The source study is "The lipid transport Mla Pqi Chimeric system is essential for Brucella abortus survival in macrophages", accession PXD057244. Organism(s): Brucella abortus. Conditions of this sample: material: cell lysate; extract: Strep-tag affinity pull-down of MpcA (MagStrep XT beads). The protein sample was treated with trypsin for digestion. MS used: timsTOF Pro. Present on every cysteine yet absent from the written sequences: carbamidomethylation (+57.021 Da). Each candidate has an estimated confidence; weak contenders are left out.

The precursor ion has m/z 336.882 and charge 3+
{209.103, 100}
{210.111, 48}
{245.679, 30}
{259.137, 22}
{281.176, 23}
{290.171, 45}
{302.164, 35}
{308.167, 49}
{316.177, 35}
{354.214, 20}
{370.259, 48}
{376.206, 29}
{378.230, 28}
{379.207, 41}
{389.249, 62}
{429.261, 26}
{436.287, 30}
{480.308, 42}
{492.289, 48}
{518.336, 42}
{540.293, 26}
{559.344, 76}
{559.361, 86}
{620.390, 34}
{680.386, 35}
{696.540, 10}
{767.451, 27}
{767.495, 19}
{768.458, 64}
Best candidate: LKAHGLITR
Estimated confidence: 90%
Mods: none | Theoretical neutral mass: 1007.6240 Da | Explained intensity: 20% | Source protein: Glucose-6-phosphate 1-dehydrogenase (zwf, Q578Q7) | Location: 134-142 | Organism: Brucella abortus
Peak assignments:
y5 559.361
y3 389.249
b6 620.390
y7 767.451
y2-NH3 259.137